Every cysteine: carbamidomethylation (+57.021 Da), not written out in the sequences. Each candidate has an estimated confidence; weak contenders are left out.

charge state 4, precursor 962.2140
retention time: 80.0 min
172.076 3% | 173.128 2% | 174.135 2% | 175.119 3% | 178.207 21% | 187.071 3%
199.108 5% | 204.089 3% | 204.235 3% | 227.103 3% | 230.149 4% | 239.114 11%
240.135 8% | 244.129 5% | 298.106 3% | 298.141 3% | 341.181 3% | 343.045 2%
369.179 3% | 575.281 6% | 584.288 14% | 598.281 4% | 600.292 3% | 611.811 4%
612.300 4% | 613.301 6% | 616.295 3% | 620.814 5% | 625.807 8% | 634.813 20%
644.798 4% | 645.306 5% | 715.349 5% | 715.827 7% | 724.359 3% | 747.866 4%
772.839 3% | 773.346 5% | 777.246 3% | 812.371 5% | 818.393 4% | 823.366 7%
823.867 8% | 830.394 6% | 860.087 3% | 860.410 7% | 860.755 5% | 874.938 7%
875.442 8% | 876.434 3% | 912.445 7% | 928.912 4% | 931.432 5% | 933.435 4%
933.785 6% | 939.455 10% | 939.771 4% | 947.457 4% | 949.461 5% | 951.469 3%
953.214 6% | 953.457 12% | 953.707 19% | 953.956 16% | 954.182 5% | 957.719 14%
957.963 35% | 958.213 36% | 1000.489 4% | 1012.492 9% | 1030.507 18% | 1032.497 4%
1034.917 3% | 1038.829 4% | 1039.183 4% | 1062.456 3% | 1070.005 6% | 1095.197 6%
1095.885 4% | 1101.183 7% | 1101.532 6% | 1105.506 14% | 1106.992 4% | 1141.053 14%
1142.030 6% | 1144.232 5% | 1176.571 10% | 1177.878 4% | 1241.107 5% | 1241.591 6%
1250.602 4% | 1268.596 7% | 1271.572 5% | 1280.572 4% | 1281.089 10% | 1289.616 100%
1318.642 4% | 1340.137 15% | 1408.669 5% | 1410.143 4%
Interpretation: EGETKAVDTVHTPEAAANFELTFVGPQHAGSYRCR (99%)
Mods: only the fixed ones | Calculated monoisotopic mass: 3844.8227 Da | Explained intensity: 59%
Fragment assignments: 175.119 y1+ | 187.071 b2+ | 199.108 int. TP | 227.103 int. PE | 230.149 int. TK | 239.114 int. HT | 298.106 b3-H2O+ | 298.141 int. PEA | 369.179 int. PEAA | 575.281 b11-H2O++ | 584.288 b11++ | 598.281 b6-H2O+ | 616.295 b6+ | 625.807 b12-H2O++ | 634.813 b12++ | 644.798 y11++ | 715.349 b7+ | 747.866 b14++ | 812.371 b8-H2O+ | 818.393 y14++ | 830.394 b8+ | 860.087 y23+++ | 874.938 y15++ | 875.442 y15++ M+1 | 931.432 b9+ | 939.455 y16++ | 947.457 b27+++ | 957.719 precursor-H2O++++ | 957.963 precursor-NH3++++ | 958.213 precursor-NH3++++ M+1 | 1012.492 b10-H2O+ | 1030.507 b10+ | 1070.005 y18++ | 1101.183 y30+++ | 1141.053 y20++ | 1176.571 y21++ | 1241.107 y22++ | 1250.602 b12-H2O+ | 1268.596 b12+ | 1271.572 y11-NH3+ | 1281.089 y23-NH3++ | 1289.616 y23++ | 1340.137 y24++ | 1408.669 y25++

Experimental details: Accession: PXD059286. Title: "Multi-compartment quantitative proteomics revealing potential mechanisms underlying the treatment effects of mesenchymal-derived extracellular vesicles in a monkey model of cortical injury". Sample origin: Macaca mulatta. Sample conditions: material: depleted plasma; health: cortical injury of primary motor cortex; time: 14 days after injury (before second infusion). Protease: trypsin. These are HCD spectra acquired on Orbitrap Fusion Lumos.